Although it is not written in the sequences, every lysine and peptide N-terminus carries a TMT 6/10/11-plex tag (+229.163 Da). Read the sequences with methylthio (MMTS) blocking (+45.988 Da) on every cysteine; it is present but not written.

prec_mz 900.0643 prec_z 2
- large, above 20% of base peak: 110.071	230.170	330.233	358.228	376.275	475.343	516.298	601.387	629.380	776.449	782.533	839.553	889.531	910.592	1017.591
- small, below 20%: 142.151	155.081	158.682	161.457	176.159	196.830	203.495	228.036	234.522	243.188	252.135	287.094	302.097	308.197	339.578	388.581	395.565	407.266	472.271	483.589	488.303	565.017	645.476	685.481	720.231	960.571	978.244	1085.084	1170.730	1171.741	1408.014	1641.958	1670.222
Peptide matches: {"QGTIFLAGPPLVK": 0.99}
Chemical formula: C80[13C]8H145N17[15N]2O20
Monoisotopic mass: 1798.1122 Da
Precursor error: +1.0 ppm
Share of listed intensity explained: 72%
Backbone bonds with an ion: 10 of 12
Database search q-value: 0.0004
From protein: Methylcrotonoyl-CoA carboxylase beta chain, mitochondrial (MCCC2, G1SXQ1)
Location: 236-248
Ion assignments:
ion	m/z
internal-GP	155.081
whole tag	230.170
internal-GPP	252.135
internal-PPL	308.197
a1+	330.233
b1+	358.228
y1+	376.275
internal-PPLV	407.266
y2+	475.343
a3+	488.303
b3+	516.298
a4+	601.387
b4+	629.380
y4+	685.481
b5+	776.449
y5+	782.533
y6+	839.553
b6+	889.531
y7+	910.592
b7+	960.571
b8+	1017.591

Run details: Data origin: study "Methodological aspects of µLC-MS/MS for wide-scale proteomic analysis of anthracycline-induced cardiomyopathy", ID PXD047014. Derived from Oryctolagus cuniculus. Digestion was done with trypsin. Fragmentation was carried out by HCD, with Q Exactive as the instrument.